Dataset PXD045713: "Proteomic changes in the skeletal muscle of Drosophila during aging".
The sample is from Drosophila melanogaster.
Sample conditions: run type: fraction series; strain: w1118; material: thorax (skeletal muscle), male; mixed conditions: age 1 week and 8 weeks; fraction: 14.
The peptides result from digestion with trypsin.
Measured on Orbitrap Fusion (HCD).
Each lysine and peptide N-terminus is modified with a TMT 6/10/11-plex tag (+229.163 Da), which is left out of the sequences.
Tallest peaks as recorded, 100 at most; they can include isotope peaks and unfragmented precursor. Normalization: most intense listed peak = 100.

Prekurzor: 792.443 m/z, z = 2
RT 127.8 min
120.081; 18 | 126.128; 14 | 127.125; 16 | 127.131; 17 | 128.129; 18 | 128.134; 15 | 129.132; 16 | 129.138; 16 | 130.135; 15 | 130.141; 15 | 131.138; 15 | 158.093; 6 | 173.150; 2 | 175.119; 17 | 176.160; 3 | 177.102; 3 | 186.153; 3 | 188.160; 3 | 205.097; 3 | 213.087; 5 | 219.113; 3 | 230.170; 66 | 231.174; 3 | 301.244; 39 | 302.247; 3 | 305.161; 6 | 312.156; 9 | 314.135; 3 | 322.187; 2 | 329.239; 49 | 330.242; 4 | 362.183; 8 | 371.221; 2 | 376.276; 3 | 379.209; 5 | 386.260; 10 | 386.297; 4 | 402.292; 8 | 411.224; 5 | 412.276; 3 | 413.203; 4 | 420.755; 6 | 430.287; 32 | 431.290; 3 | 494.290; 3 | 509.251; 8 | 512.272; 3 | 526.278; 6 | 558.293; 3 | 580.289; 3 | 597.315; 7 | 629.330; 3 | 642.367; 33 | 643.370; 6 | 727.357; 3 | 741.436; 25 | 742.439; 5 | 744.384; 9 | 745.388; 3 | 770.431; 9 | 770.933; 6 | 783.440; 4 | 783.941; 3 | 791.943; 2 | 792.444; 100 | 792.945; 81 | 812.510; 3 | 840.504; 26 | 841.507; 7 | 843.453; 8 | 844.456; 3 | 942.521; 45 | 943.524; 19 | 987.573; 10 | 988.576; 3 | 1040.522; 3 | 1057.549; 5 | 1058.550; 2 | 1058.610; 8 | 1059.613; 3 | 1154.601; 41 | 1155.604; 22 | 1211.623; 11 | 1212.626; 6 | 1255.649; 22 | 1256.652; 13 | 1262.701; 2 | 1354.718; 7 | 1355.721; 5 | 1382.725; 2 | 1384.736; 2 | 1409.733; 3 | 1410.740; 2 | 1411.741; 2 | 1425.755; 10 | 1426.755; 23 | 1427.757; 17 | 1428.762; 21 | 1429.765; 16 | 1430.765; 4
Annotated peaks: 120.08 imm(F); 126.13 reporter ion; 127.13 reporter ion; 127.13 reporter ion; 128.13 reporter ion; 128.13 reporter ion; 129.13 reporter ion; 129.14 reporter ion; 130.14 reporter ion; 130.14 reporter ion; 131.14 reporter ion; 158.09 y_1-NH3; 175.12 y_1; 177.10 int. FG-CO; 205.10 int. FG; 213.09 int. PD; 219.11 int. FA; 230.17 whole tag; 231.17 whole tag isotope; 301.24 a_1; 302.25 a_1 isotope; 305.16 y_2-NH3; 312.16 int. PDV; 314.14 int. TPD; 322.19 y_2; 329.24 b_1; 330.24 b_1 isotope; 362.18 y_3-NH3; 379.21 y_3; 402.29 a_2; 411.22 int. PDVV; 412.28 b_2-H2O; 413.20 int. TPDV; 430.29 b_2; 431.29 b_2 isotope; 509.25 y_4-NH3; 526.28 y_4; 558.29 int. PDVVF; 580.29 y_5-NH3; 597.32 y_5; 629.33 int. PDVVFA; 642.37 b_4; 643.37 b_4 isotope; 727.36 y_6-NH3; 741.44 b_5; 742.44 b_5 isotope; 744.38 y_6; 745.39 y_6 isotope; 783.44 precursor-H2O²⁺; 783.94 precursor-H2O²⁺ isotope; 792.44 precursor²⁺; 792.95 precursor²⁺ isotope; 812.51 a_6; 840.50 b_6; 841.51 b_6 isotope; 843.45 y_7; 844.46 y_7 isotope; 942.52 y_8; 943.52 y_8 isotope; 987.57 b_7; 988.58 b_7 isotope; 1040.52 y_9-NH3; 1057.55 y_9; 1058.55 y_9 isotope; 1058.61 b_8; 1059.61 b_8 isotope; 1154.60 y_10; 1155.60 y_10 isotope; 1255.65 y_11; 1256.65 y_11 isotope; 1262.70 b_10
Ranked matches:
1) VTPDVVFAFGFR (prob. 0.99)
Chemical formula: C74[13C]4H115N16[15N]O18
Theoretical neutral mass: 1582.8711 Da
Cleavages seen: 11 of 11
Neutral mass: 1582.871 Da